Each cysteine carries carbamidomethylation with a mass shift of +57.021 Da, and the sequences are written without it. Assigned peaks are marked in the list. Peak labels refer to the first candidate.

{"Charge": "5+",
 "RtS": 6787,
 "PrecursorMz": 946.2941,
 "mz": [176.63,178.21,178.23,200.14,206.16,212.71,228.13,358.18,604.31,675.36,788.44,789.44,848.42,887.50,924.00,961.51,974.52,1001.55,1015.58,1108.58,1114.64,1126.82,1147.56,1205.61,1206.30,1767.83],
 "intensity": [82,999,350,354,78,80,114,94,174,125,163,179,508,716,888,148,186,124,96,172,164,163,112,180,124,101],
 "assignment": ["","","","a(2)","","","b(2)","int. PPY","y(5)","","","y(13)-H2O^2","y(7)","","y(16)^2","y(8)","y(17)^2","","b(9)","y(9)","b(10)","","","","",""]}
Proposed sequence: NIPPYFVALVPQEEELDDQK(+114.04)IQVTPPGFQLVFLPFADDKR (low)

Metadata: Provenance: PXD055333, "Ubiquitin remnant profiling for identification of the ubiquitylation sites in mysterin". Organism: Homo sapiens. The proteins had been digested by trypsin. Note that the data were acquired on Orbitrap Fusion Lumos with HCD fragmentation.